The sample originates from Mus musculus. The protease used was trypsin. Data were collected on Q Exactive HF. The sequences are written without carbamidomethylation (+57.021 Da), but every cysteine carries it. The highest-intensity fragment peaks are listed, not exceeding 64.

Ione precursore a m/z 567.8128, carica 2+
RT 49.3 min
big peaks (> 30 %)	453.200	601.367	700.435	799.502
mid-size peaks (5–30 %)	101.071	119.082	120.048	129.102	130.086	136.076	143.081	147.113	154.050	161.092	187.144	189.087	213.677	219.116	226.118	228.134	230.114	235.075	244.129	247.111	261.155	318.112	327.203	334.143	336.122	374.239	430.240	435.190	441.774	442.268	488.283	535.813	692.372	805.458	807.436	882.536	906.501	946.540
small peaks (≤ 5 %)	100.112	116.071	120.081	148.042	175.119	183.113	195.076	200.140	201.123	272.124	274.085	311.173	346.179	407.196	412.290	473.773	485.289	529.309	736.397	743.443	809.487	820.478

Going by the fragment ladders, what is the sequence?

The 2+ precursor ion, m/z 567.8128, has neutral mass 1133.611 Da.

The y-ion series, read from the C-terminus, with a start of 19.018 (water plus a proton):
y1 147.113: +128.095 = K
y2 261.155: +114.042 = N
y3 374.239: +113.084 = L/I
y4 488.283: +114.044 = N
y5 601.367: +113.084 = L/I
y6 700.435: +99.068 = V
y7 799.502: +99.067 = V
y8 946.540: +147.038 = M(+15.99)
From the last y ion to the whole peptide (MH+): 188.08 = possibly G + M, or S + T (order not shown)

Series: b; read from: N-terminus; start: a proton (1.007):
b2 189.087: +188.080 = possibly G + M, or S + T (order not shown)
b3 336.122: +147.035 = M(+15.99)
b4 435.190: +99.068 = V

Partial sequence: [gap 188.080]M(ox)VVLNLNK. Leu and Ile weigh the same, so both are written L.

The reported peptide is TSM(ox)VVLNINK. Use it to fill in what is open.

The gap of 188.080 is TS, calculated 188.080.
Calculated mass 1133.611 Da; observed 1133.611 Da.

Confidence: 99%
Peak annotations: 129.10 y1-H2O | 130.09 y1-NH3 | 147.11 y1 | 161.09 a2 | 189.09 b2 | 244.13 y2-NH3 | 261.16 y2 | 272.12 b3-CH4SO | 318.11 b3-H2O | 327.20 int VLN | 334.14 int SM(ox)V | 336.12 b3 | 346.18 int M(ox)VV | 374.24 y3 | 407.20 a4 | 435.19 b4 | 441.77 y8-CH4SO 2+ | 473.77 y8 2+ | 488.28 y4 | 535.81 prec-CH4SO 2+ | 601.37 y5 | 700.44 y6 | 799.50 y7 | 882.54 y8-CH4SO | 946.54 y8